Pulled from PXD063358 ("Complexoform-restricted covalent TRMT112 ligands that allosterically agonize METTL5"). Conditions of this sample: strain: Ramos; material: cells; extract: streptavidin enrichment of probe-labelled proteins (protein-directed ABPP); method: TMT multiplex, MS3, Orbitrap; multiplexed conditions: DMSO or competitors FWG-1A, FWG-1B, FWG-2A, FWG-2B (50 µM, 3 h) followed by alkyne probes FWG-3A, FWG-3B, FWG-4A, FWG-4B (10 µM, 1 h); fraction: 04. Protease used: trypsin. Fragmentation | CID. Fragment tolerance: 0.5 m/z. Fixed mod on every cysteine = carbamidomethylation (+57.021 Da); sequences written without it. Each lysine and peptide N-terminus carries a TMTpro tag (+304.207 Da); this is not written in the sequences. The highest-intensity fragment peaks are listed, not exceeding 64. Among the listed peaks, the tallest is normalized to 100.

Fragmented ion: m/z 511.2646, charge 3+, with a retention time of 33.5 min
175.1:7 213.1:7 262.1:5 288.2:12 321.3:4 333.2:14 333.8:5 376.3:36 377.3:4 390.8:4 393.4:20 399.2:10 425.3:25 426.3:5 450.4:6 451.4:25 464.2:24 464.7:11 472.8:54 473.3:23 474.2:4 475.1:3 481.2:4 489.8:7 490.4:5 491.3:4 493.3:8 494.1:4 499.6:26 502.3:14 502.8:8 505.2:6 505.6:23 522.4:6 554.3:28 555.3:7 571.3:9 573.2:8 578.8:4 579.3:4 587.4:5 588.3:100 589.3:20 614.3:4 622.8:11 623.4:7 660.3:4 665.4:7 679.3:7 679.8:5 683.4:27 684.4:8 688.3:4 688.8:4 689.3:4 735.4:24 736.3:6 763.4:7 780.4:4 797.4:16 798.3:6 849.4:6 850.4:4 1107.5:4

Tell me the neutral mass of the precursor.
M = (m/z − 1.00728) × 3 = 1530.772 Da.

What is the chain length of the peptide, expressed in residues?
Number of residues: 10.

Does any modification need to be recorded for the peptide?
No.

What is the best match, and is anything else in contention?
APDFNEEHLR, firm

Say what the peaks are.
b3	588.3
y7^2+	472.8
b1	376.3
y4	554.3
y5	683.4
y3	425.3
b4	735.4
b2	473.3
precursor-H2O^3+	505.6
b3 isotope	589.3
y6	797.4
y5-H2O^2+	333.2
y2	288.2
b8^2+	622.8
y6^2+	399.2
y5 isotope	684.4
b6^2+	489.8
y5-H2O	665.4
b9^2+	679.3
y1	175.1
y4 isotope	555.3
y3^2+	213.1
b5	849.4
b4 isotope	736.3
y6 isotope	798.3
y3 isotope	426.3
y9^2+	578.8
b1 isotope	377.3
y6-NH3	780.4
b2 isotope	474.2
b5 isotope	850.4
b7	1107.5

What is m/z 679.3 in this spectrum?
Assignment for m/z 679.3: b9^2+, i.e. the first 9 residues (APDFNEEHL), charge 2+.

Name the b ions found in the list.
b1, b2, b3, b4, b5, b6, b7, b8 and b9.